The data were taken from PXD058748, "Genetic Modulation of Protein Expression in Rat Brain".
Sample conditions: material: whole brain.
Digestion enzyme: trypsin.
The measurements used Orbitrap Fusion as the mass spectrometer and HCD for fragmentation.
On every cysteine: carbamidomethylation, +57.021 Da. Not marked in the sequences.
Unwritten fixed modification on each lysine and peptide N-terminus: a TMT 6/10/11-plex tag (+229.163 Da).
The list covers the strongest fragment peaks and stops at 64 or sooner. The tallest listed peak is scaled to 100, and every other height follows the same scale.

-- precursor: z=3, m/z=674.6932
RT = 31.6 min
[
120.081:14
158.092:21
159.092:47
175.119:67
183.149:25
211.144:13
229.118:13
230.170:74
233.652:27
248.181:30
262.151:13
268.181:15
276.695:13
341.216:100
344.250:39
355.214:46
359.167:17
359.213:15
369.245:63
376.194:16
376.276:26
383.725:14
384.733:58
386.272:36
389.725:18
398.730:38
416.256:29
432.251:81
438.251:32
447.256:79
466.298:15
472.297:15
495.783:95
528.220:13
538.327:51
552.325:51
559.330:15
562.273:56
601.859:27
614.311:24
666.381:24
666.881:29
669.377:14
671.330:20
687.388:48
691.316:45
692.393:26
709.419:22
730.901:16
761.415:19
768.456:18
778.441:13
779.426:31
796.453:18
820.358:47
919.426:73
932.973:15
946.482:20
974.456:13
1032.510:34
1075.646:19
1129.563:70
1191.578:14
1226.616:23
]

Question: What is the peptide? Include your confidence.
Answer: RPPESPPIVEEWNSR
Match probability: 99%

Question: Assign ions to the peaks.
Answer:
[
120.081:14 [?]
158.092:21 [y1-NH3]
159.092:47 [immonium W]
175.119:67 [y1]
183.149:25 [internal PI-CO]
211.144:13 [internal PI]
229.118:13 [internal VE]
230.170:74 [cleaved tag]
233.652:27 [b2-NH3²⁺]
248.181:30 [?]
262.151:13 [y2]
268.181:15 [?]
276.695:13 [?]
341.216:100 [?]
344.250:39 [?]
355.214:46 [b4²⁺]
359.167:17 [y3-NH3]
359.213:15 [?]
369.245:63 [?]
376.194:16 [y3]
376.276:26 [?]
383.725:14 [?]
384.733:58 [?]
386.272:36 [b1]
389.725:18 [b5-H2O²⁺]
398.730:38 [b5²⁺]
416.256:29 [?]
432.251:81 [?]
438.251:32 [b6-H2O²⁺]
447.256:79 [b6²⁺]
466.298:15 [b2-NH3]
472.297:15 [?]
495.783:95 [b7²⁺]
528.220:13 [?]
538.327:51 [?]
552.325:51 [b8²⁺]
559.330:15 [?]
562.273:56 [y4]
601.859:27 [b9²⁺]
614.311:24 [?]
666.381:24 [b10²⁺]
666.881:29 [b10²⁺ 13C]
669.377:14 [?]
671.330:20 [?]
687.388:48 [?]
691.316:45 [y5]
692.393:26 [b4-NH3]
709.419:22 [b4]
730.901:16 [b11²⁺]
761.415:19 [?]
768.456:18 [a5]
778.441:13 [b5-H2O]
779.426:31 [b5-NH3]
796.453:18 [b5]
820.358:47 [y6]
919.426:73 [y7]
932.973:15 [?]
946.482:20 [?]
974.456:13 [?]
1032.510:34 [y8]
1075.646:19 [?]
1129.563:70 [y9]
1191.578:14 [?]
1226.616:23 [y10]
]

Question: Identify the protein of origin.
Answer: RNA guanine-7 methyltransferase activating subunit (Ramac, D4AD33), residues 32 to 46 (not unique: other genes encoding it, 1).

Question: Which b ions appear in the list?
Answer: b1, b4, b5, b6, b7, b8, b9, b10 and b11.